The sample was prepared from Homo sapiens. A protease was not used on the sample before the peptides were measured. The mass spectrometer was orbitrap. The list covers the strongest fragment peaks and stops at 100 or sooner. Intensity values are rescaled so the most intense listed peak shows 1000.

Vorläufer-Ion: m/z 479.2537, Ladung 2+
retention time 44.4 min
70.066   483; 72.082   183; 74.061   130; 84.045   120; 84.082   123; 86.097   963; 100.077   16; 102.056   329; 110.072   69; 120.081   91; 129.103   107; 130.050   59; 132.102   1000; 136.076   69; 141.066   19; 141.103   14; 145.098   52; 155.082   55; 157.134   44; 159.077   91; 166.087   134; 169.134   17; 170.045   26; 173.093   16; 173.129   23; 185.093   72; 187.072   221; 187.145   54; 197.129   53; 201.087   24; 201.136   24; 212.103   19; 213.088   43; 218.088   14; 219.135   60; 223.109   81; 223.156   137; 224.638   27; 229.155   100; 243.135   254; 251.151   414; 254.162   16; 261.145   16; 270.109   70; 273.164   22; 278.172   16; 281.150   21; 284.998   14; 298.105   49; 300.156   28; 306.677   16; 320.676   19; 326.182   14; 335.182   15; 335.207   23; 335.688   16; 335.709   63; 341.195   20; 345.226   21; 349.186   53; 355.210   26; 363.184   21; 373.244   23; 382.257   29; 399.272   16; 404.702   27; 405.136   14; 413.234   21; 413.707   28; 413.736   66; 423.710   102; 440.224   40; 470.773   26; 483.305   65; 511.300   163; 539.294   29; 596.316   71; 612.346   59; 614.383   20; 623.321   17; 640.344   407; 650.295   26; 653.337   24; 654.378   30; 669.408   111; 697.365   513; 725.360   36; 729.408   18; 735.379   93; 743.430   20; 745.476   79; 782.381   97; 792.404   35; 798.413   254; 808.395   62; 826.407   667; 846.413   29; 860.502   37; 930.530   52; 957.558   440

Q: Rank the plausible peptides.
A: TPRGVEGEL
Probability: 95%
Could also be: none found

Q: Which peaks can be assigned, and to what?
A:
70.07: immonium P
72.08: immonium V
74.06: a1+
84.05: immonium E-H2O
86.10: immonium L/I
102.06: immonium E
132.10: y1+
159.08: int. EG-CO
187.07: int. EG
243.14: y2-H2O+
254.16: int. PR
261.15: y2+
300.16: y3-H2O+
320.68: b6++
349.19: b7++
355.21: b3+
404.70: b8-H2O++
413.71: b8++
483.31: a5+
511.30: b5+
539.29: int. PRGVE
596.32: int. PRGVEG
612.35: a6+
623.32: b6-NH3+
640.34: b6+
697.37: b7+
798.41: a8+
808.40: b8-H2O+
826.41: b8+

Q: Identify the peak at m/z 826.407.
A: m/z 826.407 corresponds to b8+, i.e. the first 8 residues (TPRGVEGE), charge 1+.

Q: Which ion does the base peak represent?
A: The ion y1+ gives the peak at m/z 132.102; it corresponds to the last residue (L), charge 1+.